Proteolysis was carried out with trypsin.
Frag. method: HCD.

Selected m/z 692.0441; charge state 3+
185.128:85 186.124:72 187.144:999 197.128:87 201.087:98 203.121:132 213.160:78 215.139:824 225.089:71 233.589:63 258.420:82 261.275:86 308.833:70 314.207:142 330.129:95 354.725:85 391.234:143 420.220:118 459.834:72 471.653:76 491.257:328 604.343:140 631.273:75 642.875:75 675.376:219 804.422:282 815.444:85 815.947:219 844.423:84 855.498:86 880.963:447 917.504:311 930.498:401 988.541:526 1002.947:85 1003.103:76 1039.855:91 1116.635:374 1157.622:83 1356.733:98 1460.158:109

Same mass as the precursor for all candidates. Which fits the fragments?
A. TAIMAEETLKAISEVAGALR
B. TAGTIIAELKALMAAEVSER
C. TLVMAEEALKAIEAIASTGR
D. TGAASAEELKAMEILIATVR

(C)

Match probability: 99%
Explained peaks: 420.220: y4; 491.257: y5; 604.343: y6; 675.376: y7; 804.422: y8; 917.504: y9; 988.541: y10; 1116.635: y11; 815.444: y16++; 880.963: y17++; 930.498: y18++; 215.139: b2; 314.207: b3; 1157.622: b11; 197.128: b2-H2O; 187.144: a2; 185.128: internal-AL; 201.087: internal-AE; 213.160: internal-LV; 330.129: internal-AEE